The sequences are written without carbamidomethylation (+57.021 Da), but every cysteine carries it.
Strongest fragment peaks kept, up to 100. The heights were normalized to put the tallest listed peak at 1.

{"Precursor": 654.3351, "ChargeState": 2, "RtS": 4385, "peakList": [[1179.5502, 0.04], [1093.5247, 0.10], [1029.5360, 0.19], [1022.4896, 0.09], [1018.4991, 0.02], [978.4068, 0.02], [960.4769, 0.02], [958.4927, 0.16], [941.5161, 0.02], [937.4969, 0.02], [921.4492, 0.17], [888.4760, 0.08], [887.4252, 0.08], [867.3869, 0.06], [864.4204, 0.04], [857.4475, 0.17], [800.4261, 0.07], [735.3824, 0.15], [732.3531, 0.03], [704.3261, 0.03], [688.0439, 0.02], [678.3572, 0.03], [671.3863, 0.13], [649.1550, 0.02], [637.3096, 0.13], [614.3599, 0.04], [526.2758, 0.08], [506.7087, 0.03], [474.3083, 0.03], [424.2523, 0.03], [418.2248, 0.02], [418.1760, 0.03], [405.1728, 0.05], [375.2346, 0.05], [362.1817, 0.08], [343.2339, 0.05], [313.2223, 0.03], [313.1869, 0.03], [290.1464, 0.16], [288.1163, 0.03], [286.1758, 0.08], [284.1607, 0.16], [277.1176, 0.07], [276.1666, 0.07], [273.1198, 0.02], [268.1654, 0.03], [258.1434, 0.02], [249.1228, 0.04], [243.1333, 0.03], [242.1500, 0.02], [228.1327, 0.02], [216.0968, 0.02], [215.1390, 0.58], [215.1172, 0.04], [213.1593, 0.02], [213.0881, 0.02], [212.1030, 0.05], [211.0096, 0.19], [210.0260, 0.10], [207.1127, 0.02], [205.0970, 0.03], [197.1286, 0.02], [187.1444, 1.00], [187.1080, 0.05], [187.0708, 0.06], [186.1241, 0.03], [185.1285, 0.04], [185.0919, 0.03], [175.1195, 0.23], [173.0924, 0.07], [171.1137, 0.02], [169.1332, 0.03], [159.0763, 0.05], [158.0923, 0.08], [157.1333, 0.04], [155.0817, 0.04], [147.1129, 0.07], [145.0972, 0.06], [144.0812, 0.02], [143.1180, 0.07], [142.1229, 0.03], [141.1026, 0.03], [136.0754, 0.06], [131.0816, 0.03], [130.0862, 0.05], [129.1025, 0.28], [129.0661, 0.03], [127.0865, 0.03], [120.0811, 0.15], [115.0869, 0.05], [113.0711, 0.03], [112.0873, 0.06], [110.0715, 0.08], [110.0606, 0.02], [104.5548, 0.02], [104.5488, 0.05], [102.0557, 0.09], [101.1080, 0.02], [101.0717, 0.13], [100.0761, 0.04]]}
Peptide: TLATGEGGM[+15.9949]VVTR, probability 0.99
Formula: C53H94N16O20S | Calculated monoisotopic mass: 1306.6551 Da | Bond coverage: 10 of 12 | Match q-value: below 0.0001 | Protein: Spore coat polysaccharide biosynthesis protein SpsC (L490_5008, A0ABR4RFR3) | Species: Bordetella bronchiseptica | Neutral mass: 1306.656 Da | Stretches of unproven order: T1-L2, G8-M9
Fragment annotation: 102.0557 -> imm(E); 112.0873 -> imm(R-NH3); 158.0923 -> y1-NH3; 175.1195 -> y1; 187.1444 -> a2; 197.1286 -> b2-H2O; 215.1390 -> b2; 268.1654 -> b3-H2O; 276.1666 -> y2; 286.1758 -> b3; 288.1163 -> internal-TGE; 375.2346 -> y3; 474.3083 -> y4; 614.3599 -> y6-CH4SO; 671.3863 -> y7-CH4SO; 678.3572 -> y6; 735.3824 -> y7; 800.4261 -> y8-CH4SO; 857.4475 -> y9-CH4SO; 864.4204 -> y8; 921.4492 -> y9; 958.4927 -> y10-CH4SO; 1022.4896 -> y10; 1029.5360 -> y11-CH4SO; 1093.5247 -> y11

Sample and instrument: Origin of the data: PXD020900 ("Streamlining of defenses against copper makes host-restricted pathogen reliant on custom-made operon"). Taxonomy: Bordetella bronchiseptica. Sample details: material: cells; medium: Stainer-Scholte medium. Digestion enzyme: trypsin. The spectra were recorded on Q Exactive.